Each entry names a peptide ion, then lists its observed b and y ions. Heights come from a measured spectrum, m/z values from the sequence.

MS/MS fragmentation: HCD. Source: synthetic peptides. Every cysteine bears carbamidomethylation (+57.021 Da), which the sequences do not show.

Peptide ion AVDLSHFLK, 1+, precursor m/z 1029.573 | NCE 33
883.467 / 39 b8+
859.467 / 10 y7+
770.383 / 100 b7+
744.440 / 27 y6+
631.356 / 27 y5+
623.315 / 60 b6+
544.324 / 43 y4+
486.256 / 11 b5+
407.265 / 18 y3+
399.224 / 6 b4+
286.140 / 18 b3+
260.197 / 3 y2+
171.113 / 3 b2+
147.113 / 6 y1+

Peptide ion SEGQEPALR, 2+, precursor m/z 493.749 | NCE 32
770.416 / 100 y7+
713.394 / 11 y6+
585.336 / 36 y5+
456.293 / 80 y4+
402.162 / 2 b4+
359.240 / 4 y3+
288.203 / 3 y2+
274.103 / 4 b3+
228.650 / 4 y4++
217.082 / 35 b2+
175.119 / 12 y1+

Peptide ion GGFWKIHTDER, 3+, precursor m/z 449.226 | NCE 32
898.474 / 12 y7+
770.379 / 51 y6+
689.377 / 7 b6+
657.295 / 51 y5+
616.315 / 7 y9++
542.780 / 51 y8++
521.759 / 2 b9++
520.236 / 38 y4+
449.741 / 35 y7++
448.198 / 4 b4+
419.188 / 12 y3+
413.722 / 4 b7++
385.693 / 9 y6++
329.151 / 26 y5++
304.162 / 100 y2+
262.119 / 3 b3+
260.622 / 2 y4++
175.119 / 19 y1+
115.050 / 11 b2+

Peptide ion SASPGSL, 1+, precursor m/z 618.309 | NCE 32
487.215 / 2 b6+
460.240 / 19 y5+
400.183 / 3 b5+
373.208 / 100 y4+
276.155 / 5 y3+
246.108 / 2 b3+
219.134 / 12 y2+
159.076 / 4 b2+

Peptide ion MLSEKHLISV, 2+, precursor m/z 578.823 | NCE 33
1039.560 / 2 b9+
1025.599 / 17 y9+
952.528 / 31 b8+
912.515 / 75 y8+
839.444 / 84 b7+
825.483 / 8 y7+
726.360 / 22 b6+
696.440 / 16 y6+
589.301 / 8 b5+
568.345 / 23 y5+
520.284 / 11 b9++
513.303 / 16 y9++
476.768 / 16 b8++
461.206 / 5 b4+
456.761 / 15 y8++
420.226 / 34 b7++
363.684 / 12 b6++
332.164 / 9 b3+
318.202 / 7 y3+
245.132 / 55 b2+
205.118 / 100 y2+
118.086 / 14 y1+

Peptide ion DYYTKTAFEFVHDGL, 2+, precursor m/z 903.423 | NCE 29
1365.636 / 34 b11+
1364.684 / 29 y12+
1266.568 / 12 b10+
1263.637 / 25 y11+
1135.542 / 62 y10+
1119.499 / 11 b9+
1034.494 / 32 y9+
963.457 / 25 y8+
845.909 / 11 y14++
843.388 / 9 b7+
837.875 / 9 b14++
816.389 / 14 y7+
809.365 / 12 b13++
772.351 / 23 b6+
764.378 / 16 y13++
751.851 / 23 b12++
687.346 / 16 y6+
682.846 / 12 y12++
632.322 / 11 y11++
543.209 / 21 b4+
540.278 / 18 y5+
442.161 / 29 b3+
441.209 / 100 y4+
304.150 / 11 y3+
279.098 / 48 b2+
132.102 / 4 y1+

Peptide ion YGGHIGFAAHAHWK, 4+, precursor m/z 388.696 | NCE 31
1024.511 / 13 y9+
967.490 / 4 y8+
874.421 / 6 b9+
820.421 / 38 y7+
803.383 / 9 b8+
749.384 / 34 y6+
732.346 / 8 b7+
678.347 / 43 y5+
666.341 / 3 y12++
585.278 / 3 b6+
569.301 / 53 y10++
541.288 / 91 y4+
528.257 / 6 b5+
512.759 / 75 y9++
506.243 / 12 b10++
484.248 / 33 y8++
470.251 / 53 y3+
463.571 / 42 y13+++
444.563 / 11 y12+++
425.556 / 31 y11+++
415.172 / 24 b4+
410.714 / 45 y7++
402.195 / 4 b8++
375.196 / 26 y6++
339.677 / 64 y5++
333.192 / 100 y2+
271.148 / 17 y4++
235.629 / 4 y3++
221.092 / 4 b2+
208.090 / 3 b4++
147.113 / 62 y1+

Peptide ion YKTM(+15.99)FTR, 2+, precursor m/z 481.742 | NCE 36
799.413 / 9 y6+
671.318 / 100 y5+
570.270 / 24 y4+
423.235 / 30 y3+
400.210 / 42 y6++
393.213 / 6 b3+
292.166 / 33 b2+
276.167 / 12 y2+
175.119 / 30 y1+

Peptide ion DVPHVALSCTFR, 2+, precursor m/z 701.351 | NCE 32
1187.599 / 11 y10+
1090.546 / 18 y9+
953.487 / 77 y8+
854.419 / 100 y7+
783.382 / 23 y6+
670.298 / 20 y5+
643.837 / 2 y11++
619.320 / 4 b6+
594.303 / 79 y10++
583.266 / 4 y4+
548.283 / 7 b5+
545.777 / 42 y9++
449.214 / 18 b4+
423.235 / 2 y3+
322.187 / 2 y2+
312.155 / 3 b3+
215.103 / 6 b2+
175.119 / 6 y1+

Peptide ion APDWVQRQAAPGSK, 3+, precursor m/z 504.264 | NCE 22
720.373 / 30 y13++
671.847 / 100 y12++
614.333 / 30 y11++
521.294 / 30 y10++
471.759 / 20 y9++
169.097 / 20 b2+

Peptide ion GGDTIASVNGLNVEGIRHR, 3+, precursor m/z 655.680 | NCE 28
868.482 / 2 y16++
817.958 / 16 y15++
761.416 / 100 y14++
725.897 / 38 y13++
682.381 / 9 y12++
632.847 / 12 y11++
575.826 / 9 y10++
515.246 / 2 b6+
444.209 / 6 b5+
331.125 / 12 b4+
230.077 / 3 b3+
175.119 / 2 y1+

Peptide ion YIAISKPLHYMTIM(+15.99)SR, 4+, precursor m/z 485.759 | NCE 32
1264.618 / 15 y10+
1167.565 / 4 y9+
1054.481 / 18 y8+
1023.599 / 3 b9+
917.422 / 46 y7+
832.437 / 17 y14++
796.918 / 20 y13++
754.359 / 52 y6+
740.376 / 84 y12++
709.879 / 3 b12++
696.860 / 19 y11++
676.403 / 3 b6+
632.812 / 100 y10++
623.318 / 57 y5+
593.835 / 7 b10++
592.988 / 6 y15+++
584.286 / 3 y9++
555.293 / 27 y14+++
531.614 / 10 y13+++
527.744 / 54 y8++
522.270 / 24 y4+
512.303 / 12 b9++
461.276 / 3 b4+
422.211 / 3 y10+++
409.186 / 52 y3+
348.192 / 40 b3+
341.871 / 3 b9+++
338.705 / 4 b6++
277.155 / 47 b2+
262.151 / 18 y2+
205.097 / 3 y3++
175.119 / 16 y1+

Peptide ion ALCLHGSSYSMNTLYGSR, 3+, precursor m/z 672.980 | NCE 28
1321.566 / 4 b12+
1207.523 / 5 b11+
1076.483 / 28 b10+
1028.483 / 12 y9+
989.451 / 12 b9+
941.451 / 11 y8+
826.388 / 12 b8+
810.410 / 59 y7+
780.349 / 3 y14++
739.356 / 4 b7+
711.811 / 13 b13++
696.367 / 35 y6+
652.324 / 10 b6+
595.320 / 62 y5+
538.745 / 12 b10++
482.236 / 100 y4+
348.687 / 3 y6++
345.159 / 4 b3+
319.172 / 29 y3+
262.151 / 4 y2+
185.128 / 4 b2+
175.119 / 11 y1+